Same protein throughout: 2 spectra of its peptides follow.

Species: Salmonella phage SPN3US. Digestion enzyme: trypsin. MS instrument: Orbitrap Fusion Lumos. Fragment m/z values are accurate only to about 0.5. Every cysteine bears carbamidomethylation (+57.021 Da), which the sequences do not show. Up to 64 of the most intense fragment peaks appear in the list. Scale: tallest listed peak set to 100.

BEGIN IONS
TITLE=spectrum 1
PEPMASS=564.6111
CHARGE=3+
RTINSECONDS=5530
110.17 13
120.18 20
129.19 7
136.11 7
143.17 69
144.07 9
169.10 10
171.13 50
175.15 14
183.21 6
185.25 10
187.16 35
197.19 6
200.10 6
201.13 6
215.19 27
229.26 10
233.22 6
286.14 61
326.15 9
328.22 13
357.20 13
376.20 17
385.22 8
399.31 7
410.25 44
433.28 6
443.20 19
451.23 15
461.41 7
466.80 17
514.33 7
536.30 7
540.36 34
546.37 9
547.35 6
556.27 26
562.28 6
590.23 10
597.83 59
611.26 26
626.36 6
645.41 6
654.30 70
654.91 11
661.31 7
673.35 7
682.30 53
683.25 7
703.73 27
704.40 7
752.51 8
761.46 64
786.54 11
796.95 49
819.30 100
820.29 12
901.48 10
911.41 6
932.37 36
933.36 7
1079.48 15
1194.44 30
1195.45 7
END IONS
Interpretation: VADVIDFIHACFER (99%)
Identified fragments: 175.15 is y1, 451.23 is y3, 611.26 is y4, 682.30 is y5, 819.30 is y6, 410.25 is y6++, 932.37 is y7, 466.80 is y7++, 1079.48 is y8, 540.36 is y8++, 1194.44 is y9, 597.83 is y9++, 654.30 is y10++, 703.73 is y11++, 761.46 is y12++, 796.95 is y13++, 171.13 is b2, 286.14 is b3, 385.22 is b4, 433.28 is y3-H2O, 645.41 is y10-H2O++, 752.51 is y12-H2O++, 143.17 is a2, 357.20 is a4, 110.17 is imm(H), 120.18 is imm(F), 683.25 is y5 isotope, 820.29 is y6 isotope, 933.36 is y7 isotope, 1195.45 is y9 isotope

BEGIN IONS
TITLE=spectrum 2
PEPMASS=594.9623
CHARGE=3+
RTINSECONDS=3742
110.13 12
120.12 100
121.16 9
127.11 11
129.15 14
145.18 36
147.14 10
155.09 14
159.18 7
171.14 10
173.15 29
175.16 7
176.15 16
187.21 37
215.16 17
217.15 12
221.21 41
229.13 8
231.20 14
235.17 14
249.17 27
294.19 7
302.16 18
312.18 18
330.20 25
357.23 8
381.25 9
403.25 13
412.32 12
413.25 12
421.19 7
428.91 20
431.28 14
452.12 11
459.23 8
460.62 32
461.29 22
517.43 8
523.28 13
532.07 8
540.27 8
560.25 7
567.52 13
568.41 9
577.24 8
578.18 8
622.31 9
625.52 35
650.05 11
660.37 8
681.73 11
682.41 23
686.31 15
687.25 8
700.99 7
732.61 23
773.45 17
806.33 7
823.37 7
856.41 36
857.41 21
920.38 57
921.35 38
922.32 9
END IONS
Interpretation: ATFTIDTLPHYAASM(ox)K (99%)
Identified fragments: 147.14 is y1, 294.19 is y2, 381.25 is y3, 452.12 is y4, 523.28 is y5, 686.31 is y6, 823.37 is y7, 412.32 is y7++, 920.38 is y8, 460.62 is y8++, 517.43 is y9++, 625.52 is y11++, 681.73 is y12++, 732.61 is y13++, 856.41 is y15++, 173.15 is b2, 421.19 is b4, 129.15 is y1-H2O, 155.09 is b2-H2O, 302.16 is b3-H2O, 540.27 is b10-H2O++, 145.18 is a2, 110.13 is imm(H), 120.12 is imm(F), 687.25 is y6 isotope, 921.35 is y8 isotope

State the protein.
Putative radical SAM superfamily protein 1 (SPN3US_0163, G5DEQ6).

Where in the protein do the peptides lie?
VADVIDFIHACFER (41-54), ATFTIDTLPHYAASMK (173-188).

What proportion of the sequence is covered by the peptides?
Out of 442 residues, 30; that is 7%.